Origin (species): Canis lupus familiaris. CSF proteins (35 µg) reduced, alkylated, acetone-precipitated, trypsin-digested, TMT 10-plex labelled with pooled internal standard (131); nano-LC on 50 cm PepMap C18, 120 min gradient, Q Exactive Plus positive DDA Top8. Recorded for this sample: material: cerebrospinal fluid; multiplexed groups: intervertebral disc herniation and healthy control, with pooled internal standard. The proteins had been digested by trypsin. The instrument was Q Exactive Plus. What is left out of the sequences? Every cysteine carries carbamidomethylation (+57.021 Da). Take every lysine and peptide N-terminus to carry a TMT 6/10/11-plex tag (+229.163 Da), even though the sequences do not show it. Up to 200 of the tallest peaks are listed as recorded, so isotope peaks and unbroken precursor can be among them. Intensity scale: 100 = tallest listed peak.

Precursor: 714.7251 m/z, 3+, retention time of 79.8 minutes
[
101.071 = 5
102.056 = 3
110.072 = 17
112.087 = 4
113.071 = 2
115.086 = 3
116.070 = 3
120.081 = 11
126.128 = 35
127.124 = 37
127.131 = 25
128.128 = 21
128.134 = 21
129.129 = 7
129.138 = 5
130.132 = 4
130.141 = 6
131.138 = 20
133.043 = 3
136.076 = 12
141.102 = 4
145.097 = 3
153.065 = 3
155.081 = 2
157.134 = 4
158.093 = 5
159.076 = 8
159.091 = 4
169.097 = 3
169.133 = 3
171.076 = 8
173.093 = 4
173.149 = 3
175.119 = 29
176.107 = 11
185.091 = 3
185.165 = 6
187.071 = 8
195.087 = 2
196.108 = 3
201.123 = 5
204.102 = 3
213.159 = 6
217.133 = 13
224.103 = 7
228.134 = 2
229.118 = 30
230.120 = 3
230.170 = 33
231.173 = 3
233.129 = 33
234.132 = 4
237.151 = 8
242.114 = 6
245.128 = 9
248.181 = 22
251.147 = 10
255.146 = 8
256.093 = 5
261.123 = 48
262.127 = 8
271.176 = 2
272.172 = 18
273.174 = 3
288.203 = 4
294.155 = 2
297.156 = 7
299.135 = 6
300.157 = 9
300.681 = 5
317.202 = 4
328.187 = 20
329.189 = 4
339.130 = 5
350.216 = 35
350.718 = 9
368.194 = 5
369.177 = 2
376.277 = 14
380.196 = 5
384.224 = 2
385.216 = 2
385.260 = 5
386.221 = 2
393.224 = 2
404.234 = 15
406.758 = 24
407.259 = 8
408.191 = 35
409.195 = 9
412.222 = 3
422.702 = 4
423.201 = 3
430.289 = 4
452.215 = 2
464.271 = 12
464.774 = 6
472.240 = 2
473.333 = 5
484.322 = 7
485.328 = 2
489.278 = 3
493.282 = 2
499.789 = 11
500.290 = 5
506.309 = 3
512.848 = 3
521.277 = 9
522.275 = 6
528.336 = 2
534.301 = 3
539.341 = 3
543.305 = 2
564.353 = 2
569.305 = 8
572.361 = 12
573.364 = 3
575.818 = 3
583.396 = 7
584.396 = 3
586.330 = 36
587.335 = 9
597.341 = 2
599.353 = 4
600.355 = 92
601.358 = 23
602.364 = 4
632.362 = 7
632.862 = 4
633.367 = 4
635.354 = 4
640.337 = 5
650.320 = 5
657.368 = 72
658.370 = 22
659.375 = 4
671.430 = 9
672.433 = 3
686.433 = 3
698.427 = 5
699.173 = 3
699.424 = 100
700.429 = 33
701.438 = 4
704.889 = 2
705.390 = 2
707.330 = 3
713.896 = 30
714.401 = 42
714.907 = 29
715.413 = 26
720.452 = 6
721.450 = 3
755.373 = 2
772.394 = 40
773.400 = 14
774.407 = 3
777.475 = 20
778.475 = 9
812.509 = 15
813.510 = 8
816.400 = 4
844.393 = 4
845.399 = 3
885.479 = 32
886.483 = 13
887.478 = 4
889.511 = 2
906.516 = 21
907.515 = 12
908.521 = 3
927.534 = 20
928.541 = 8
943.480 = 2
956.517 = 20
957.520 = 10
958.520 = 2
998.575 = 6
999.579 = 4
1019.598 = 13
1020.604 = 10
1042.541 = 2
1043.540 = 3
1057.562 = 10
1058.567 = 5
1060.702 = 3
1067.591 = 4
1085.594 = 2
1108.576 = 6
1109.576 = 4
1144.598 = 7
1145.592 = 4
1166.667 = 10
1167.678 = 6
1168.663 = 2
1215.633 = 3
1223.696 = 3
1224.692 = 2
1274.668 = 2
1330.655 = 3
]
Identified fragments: 175.12 y1, 288.20 y2, 489.28 y4, 586.33 y5, 657.37 y6, 772.39 y7, 885.48 y8, 956.52 y9, 1057.56 y10, 1144.60 y11, 1215.63 y12, 1330.66 y13, 317.20 b1, 404.23 b2, 600.36 b4, 699.42 b5, 812.51 b6, 927.53 b7, 998.58 b8, 158.09 y1-NH3, 271.18 y2-NH3, 385.22 y3-NH3, 569.31 y5-NH3, 640.34 y6-NH3, 755.37 y7-NH3, 1067.59 b9-H2O, 572.36 a4, 671.43 a5, 141.10 AP-CO internal, 145.10 TA-CO internal, 155.08 TA-H2O internal, 159.08 AS internal, 169.10 AP internal, 173.09 TA internal, 185.09 SP internal, 185.17 VI-CO internal, 187.07 DA internal, 201.12 ID-CO internal, 213.16 VI internal, 228.13 NL internal, 229.12 ID internal, 299.14 PSN internal, 300.16 IDA internal, 328.19 VID internal, 412.22 PSNL internal, 112.09 imm. R-NH3, 230.17 intact tag, 126.13 reporter, 127.12 reporter, 127.13 reporter, 128.13 reporter, 128.13 reporter, 129.13 reporter, 129.14 reporter, 130.13 reporter, 130.14 reporter, 131.14 reporter, 230.12 ID internal 13C, 231.17 intact tag 13C, 329.19 VID internal 13C, 573.36 a4 13C, 587.34 y5 13C, 601.36 b4 13C, 602.36 b4 13C2, 658.37 y6 13C, 659.38 y6 13C2, 672.43 a5 13C, 700.43 b5 13C, 701.44 b5 13C2, 773.40 y7 13C, 774.41 y7 13C2, 813.51 b6 13C, 886.48 y8 13C, 928.54 b7 13C, 957.52 y9 13C, 958.52 y9 13C2, 999.58 b8 13C, 1058.57 y10 13C, 1145.59 y11 13C
Possible sequences:
* SSPVVIDASTAIDAPSNLR (confidence 0.99)
Mods: only the fixed ones
Molecular formula: C89[13C]4H157N24[15N]O32
Calculated monoisotopic mass: 2141.1531 Da
Cleavages seen: 16 of 18
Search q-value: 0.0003
Measured neutral mass: 2141.153 Da